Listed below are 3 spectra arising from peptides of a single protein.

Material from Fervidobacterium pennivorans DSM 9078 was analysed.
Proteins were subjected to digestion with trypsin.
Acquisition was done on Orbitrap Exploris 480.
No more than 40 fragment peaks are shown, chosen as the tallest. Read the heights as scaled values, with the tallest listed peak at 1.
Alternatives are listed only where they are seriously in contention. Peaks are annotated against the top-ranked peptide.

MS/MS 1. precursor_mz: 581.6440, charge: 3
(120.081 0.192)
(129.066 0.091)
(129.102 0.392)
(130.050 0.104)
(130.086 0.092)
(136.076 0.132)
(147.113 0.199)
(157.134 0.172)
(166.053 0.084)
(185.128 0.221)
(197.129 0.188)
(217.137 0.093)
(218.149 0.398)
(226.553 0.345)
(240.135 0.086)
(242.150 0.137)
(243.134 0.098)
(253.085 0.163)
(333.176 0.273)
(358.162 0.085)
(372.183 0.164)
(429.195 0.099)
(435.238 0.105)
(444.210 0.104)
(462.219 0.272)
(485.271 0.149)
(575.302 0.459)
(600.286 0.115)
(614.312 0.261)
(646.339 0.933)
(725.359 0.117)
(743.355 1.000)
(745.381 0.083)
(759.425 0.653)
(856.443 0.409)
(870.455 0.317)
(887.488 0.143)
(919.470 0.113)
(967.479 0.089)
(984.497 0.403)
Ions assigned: 147.113 -> y(1)+; 218.149 -> y(2)+; 333.176 -> y(3)+; 462.219 -> y(4)+; 575.302 -> y(5)+; 646.339 -> y(6)+; 759.425 -> y(7)+; 887.488 -> y(8)+; 372.183 -> b(3)+; 485.271 -> b(4)+; 614.312 -> b(5)+; 743.355 -> b(6)+; 856.443 -> b(7)+; 984.497 -> b(8)+; 129.102 -> y(1)-H2O+; 130.086 -> y(1)-NH3+; 444.210 -> y(4)-H2O+; 870.455 -> y(8)-NH3+; 435.238 -> y(8)-H2O++; 240.135 -> b(2)-NH3+; 120.081 -> b(2)-H2O++; 967.479 -> b(8)-NH3+; 157.134 -> internal IA-CO; 185.128 -> internal IA; 242.150 -> internal LQ; 243.134 -> internal IE; 358.162 -> internal DIE; 429.195 -> internal ALED
Match: KQDIEELQIALEDAK
Estimated confidence: high
Other candidates: none found

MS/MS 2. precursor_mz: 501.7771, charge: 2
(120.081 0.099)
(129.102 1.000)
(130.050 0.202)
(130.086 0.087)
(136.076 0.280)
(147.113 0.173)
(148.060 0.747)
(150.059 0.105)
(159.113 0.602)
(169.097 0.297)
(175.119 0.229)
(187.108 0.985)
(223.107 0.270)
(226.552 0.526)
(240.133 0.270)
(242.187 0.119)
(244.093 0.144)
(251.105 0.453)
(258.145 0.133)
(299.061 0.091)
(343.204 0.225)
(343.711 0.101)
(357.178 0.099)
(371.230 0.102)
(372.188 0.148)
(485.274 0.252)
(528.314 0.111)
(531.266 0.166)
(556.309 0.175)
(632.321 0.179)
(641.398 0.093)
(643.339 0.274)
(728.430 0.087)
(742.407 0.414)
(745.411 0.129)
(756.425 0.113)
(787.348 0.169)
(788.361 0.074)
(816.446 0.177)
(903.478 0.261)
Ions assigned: 148.060 -> y(1)+; 632.321 -> y(5)+; 745.411 -> y(6)+; 816.446 -> y(7)+; 903.478 -> y(8)+; 187.108 -> b(2)+; 258.145 -> b(3)+; 371.230 -> b(4)+; 742.407 -> b(7)+; 130.050 -> y(1)-H2O+; 169.097 -> b(2)-H2O+; 240.133 -> b(3)-H2O+; 159.113 -> a(2)+; 242.187 -> internal LK; 244.093 -> internal QD; 357.178 -> internal QDI; 372.188 -> internal KQD; 485.274 -> internal LKQD
Match: VSALKQDIE
Estimated confidence: high
Other candidates: none found

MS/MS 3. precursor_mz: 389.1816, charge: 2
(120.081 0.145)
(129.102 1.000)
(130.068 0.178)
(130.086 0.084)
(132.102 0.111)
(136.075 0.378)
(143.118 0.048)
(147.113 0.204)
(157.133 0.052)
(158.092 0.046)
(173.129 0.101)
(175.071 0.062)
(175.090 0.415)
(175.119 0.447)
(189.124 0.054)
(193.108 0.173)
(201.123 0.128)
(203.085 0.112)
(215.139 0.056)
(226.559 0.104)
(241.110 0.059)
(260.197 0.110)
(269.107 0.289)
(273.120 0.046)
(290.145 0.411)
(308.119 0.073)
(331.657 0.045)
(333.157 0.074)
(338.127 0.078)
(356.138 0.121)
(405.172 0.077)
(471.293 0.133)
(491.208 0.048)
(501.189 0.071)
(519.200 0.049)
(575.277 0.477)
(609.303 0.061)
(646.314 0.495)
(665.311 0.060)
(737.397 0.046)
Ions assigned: 175.119 -> y(1)+; 290.145 -> y(2)+; 405.172 -> y(3)+; 575.277 -> y(5)+; 646.314 -> y(6)+; 203.085 -> b(2)+; 158.092 -> y(1)-NH3+; 273.120 -> y(2)-NH3+; 175.090 -> a(2)+
Match: MAGLDDR
Estimated confidence: high
Other candidates: none found

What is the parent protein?
S-layer protein (Ferpe_1923, H9UEM9).

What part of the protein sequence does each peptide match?
VSALKQDIE (85-93), KQDIEELQIALEDAK (89-103), MAGLDDR (291-297).

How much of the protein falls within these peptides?
Of the 429 residues in the protein, the peptides cover 26, or 6%.